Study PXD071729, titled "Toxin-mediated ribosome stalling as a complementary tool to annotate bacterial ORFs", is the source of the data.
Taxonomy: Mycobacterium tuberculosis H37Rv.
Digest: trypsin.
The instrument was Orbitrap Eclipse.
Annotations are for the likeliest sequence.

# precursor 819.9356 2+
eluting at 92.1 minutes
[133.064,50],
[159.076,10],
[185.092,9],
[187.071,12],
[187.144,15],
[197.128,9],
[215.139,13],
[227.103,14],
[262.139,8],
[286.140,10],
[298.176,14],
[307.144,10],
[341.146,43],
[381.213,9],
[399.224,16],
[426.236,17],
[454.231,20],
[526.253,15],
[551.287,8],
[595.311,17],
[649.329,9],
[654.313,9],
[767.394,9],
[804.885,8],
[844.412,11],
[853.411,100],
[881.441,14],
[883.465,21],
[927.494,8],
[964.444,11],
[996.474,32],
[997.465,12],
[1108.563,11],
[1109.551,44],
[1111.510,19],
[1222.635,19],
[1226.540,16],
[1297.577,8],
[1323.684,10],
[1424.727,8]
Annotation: {"262.139": "y2 +DK", "526.253": "y4 +TY", "654.313": "y5 +Q", "767.394": "y6 +L", "881.441": "y7 +N", "996.474": "y8 +N[+0.9840]", "1109.551": "y9 +L", "1222.635": "y10 +L", "1323.684": "y11 +T", "1424.727": "y12 +T", "215.139": "b2 +IT", "197.128": "b2-H2O", "298.176": "b3-H2O", "399.224": "b4-H2O", "187.144": "a2"}
Best match: ITTTLLN[+0.9840]NLQTYDK
Probability correct: 0.95
Alternative assignments: n/a
Elemental formula: C72H119N17O26
Calculated monoisotopic mass: 1637.8512 Da
Bond coverage: 10 of 13
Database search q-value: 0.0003
Source protein: Probable beta-ketoacyl CoA thiolase FadA3 (fadA3, O53422)
Position in protein: 369-382
Protein's organism: Mycobacterium tuberculosis
Neutral mass: 1637.857 Da
Residues whose order the peaks leave open: I1-T2, T11-Y12, D13-K14